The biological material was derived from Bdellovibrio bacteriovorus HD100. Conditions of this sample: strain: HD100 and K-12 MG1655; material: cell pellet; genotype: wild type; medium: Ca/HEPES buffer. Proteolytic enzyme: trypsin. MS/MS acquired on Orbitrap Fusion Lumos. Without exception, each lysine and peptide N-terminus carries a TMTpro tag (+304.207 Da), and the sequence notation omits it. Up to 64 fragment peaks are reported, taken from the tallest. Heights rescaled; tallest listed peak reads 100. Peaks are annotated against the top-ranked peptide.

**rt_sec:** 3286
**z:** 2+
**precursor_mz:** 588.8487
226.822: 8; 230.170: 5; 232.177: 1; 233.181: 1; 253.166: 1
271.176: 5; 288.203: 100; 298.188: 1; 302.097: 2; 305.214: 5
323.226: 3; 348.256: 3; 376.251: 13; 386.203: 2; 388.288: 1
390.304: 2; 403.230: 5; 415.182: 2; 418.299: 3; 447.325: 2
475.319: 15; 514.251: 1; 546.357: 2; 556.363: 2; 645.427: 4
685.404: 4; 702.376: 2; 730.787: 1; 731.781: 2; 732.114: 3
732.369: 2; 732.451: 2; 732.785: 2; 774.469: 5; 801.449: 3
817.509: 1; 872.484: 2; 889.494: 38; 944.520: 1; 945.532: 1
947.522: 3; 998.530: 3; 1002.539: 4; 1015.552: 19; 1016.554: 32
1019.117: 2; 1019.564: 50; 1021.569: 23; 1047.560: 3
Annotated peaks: 288.203 y2; 403.230 y3; 702.376 y6; 801.449 y7; 376.251 b1; 475.319 b2; 645.427 b4; 774.469 b5; 889.494 b6; 271.176 y2-17; 386.203 y3-17; 348.256 a1; 447.325 a2; 302.097 internal GED; 415.182 internal LGED; 305.214 intact tag
Potential peptides: {"AVLGEDIR": "fairly high, 90%"}
Formula: C45[13C]7H90N12[15N]2O16 | Cleavages seen: 5 of 7 | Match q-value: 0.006 | Protein: Uncharacterized protein (Bd3701, Q6MH57) | Residues: 161-168 | Taxon: Bdellovibrio bacteriovorus | Observed mass: 1175.683 Da | Order not shown by the fragments: L3-G4, I7-R8